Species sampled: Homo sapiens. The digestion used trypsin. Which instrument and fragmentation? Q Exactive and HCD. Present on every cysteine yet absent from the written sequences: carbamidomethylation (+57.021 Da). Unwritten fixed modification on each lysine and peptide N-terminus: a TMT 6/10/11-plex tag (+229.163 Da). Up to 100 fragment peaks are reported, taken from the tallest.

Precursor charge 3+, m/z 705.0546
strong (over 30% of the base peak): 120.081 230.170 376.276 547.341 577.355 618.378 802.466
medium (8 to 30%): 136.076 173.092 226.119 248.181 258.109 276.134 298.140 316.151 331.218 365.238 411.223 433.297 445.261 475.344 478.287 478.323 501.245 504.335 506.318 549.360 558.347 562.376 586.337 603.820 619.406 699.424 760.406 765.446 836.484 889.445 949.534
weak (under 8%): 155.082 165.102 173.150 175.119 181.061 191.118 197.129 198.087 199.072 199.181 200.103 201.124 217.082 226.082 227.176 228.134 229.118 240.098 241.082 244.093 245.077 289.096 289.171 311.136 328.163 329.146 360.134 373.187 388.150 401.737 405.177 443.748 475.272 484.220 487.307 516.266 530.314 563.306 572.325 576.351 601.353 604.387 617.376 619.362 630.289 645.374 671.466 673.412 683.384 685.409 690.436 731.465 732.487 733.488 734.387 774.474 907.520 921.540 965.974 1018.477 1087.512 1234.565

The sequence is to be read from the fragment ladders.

The precursor, m/z 705.0546 with charge state 3+, has neutral mass 2112.142 Da.

The y series is read from the C-terminus and starts from water plus a proton (19.018):
y1 376.276: +357.258 = K(+229.16)
y2 433.297: +57.021 = G
y3 547.341: +114.044 = N
y4 618.378: +71.037 = A
y5 765.446: +147.068 = F
y6 836.484: +71.038 = A
y7 907.520: +71.036 = A
From the last y ion to the whole peptide (MH+): 1205.63 = an open gap

Starting from a proton (1.007), the b series reads from the N-terminus:
b1 331.218: +330.211 = T with the terminal +229.16
b2 478.287: +147.069 = F
b3 577.355: +99.068 = V
b5 802.466: +225.111 = tentatively P + Q, order unknown
b6 949.534: +147.068 = F

The complement of y 907.520 lies 257.10 from b 949.534: tentatively A + W, or C(+57.02) + P, or E + Q, order unknown

That gives TFV(225.111 Da)F(257.10 Da)AAFANGK; these steps do not settle the rest.

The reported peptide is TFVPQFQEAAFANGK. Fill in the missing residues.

Gap 225.111 -> PQ (225.111)
Gap 257.10 -> QE (257.101)
Whole peptide: calculated 2112.141 Da, measured 2112.142.

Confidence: 0.99
Peak labels:
  577.355 b3
  376.276 y1
  230.170 tag ion
  802.466 b5
  618.378 y4
  120.081 F immonium
  547.341 y3
  478.287 b2
  433.297 y2
  765.446 y5
  226.119 internal PQ
  549.360 a3
  276.134 internal QF
  949.534 b6
  331.218 b1
  836.484 y6
  258.109 internal QE
  501.245 internal PQFQ
  405.177 internal FQE
  311.136 internal QEA-H2O
  630.289 internal PQFQE
  240.098 internal QE-H2O
  530.314 y3-NH3
  373.187 internal PQF
  921.540 a6
  774.474 a5
  601.353 y4-NH3
  197.129 internal VP
  907.520 y7
  329.146 internal QEA